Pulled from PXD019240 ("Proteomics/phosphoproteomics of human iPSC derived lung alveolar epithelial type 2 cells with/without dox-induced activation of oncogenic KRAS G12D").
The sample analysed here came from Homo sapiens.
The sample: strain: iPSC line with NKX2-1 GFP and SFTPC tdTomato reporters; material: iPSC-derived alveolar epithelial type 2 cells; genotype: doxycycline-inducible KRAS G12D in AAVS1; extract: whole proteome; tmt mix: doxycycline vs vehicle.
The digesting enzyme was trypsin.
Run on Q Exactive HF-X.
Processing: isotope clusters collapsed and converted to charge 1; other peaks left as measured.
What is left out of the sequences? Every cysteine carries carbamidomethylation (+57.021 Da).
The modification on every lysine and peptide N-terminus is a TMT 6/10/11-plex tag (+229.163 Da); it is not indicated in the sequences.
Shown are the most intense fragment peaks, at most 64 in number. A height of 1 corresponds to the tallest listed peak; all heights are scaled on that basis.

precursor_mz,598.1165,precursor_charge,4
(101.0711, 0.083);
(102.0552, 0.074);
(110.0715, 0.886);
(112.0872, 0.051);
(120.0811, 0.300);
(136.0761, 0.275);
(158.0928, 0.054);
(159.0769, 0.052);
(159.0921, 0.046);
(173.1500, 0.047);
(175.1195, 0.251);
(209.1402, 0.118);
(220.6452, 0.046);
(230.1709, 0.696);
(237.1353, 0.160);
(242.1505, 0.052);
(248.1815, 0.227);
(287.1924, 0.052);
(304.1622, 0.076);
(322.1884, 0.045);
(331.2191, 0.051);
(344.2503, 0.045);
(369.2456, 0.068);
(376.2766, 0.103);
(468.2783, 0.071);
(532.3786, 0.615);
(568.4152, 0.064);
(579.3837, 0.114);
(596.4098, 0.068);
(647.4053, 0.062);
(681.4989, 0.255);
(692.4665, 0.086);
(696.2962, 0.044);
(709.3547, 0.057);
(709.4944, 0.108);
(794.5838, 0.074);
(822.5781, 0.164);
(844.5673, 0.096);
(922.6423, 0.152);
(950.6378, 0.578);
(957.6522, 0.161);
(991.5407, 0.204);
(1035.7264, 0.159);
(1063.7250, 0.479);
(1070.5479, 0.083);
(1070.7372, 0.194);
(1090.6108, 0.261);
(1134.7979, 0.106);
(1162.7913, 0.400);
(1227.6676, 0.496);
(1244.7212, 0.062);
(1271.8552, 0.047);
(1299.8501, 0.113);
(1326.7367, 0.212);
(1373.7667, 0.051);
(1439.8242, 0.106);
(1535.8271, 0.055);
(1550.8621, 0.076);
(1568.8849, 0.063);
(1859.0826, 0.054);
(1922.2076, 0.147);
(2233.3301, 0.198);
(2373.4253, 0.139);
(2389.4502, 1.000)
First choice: RPLILQLVHVSQEDKR
Match confidence: 99%
PTMs: only the fixed ones
Chemical formula: C101[13C]8H187N29[15N]2O28
Theoretical neutral mass: 2388.4371 Da
Bonds covered: 11 of 15
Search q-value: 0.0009
Source protein: Dynamin-1-like protein (DNM1L, O00429)
Neutral mass: 2388.437 Da
Assignments: {"imm(Q)": 101.07, "imm(E)": 102.06, "imm(H)": 110.07, "imm(R-NH3)": 112.09, "y1-NH3": 158.09, "y1": 175.12, "internal VH-CO": 209.14, "intact tag": 230.17, "internal VH": 237.14, "internal LQ": 242.15, "y2": 532.38, "a3": 568.42, "b3-NH3": 579.38, "b3": 596.41, "y3": 647.41, "a4": 681.50, "b4-NH3": 692.47, "b4": 709.49, "a5": 794.58, "b5": 822.58, "a6": 922.64, "b6": 950.64, "y6": 991.54, "a7": 1035.73, "b7": 1063.73, "y7": 1090.61, "a8": 1134.80, "b8": 1162.79, "y8": 1227.67, "a9": 1271.86, "b9": 1299.85, "y9": 1326.74, "y10": 1439.82, "y11-NH3": 1550.86, "p": 2389.45}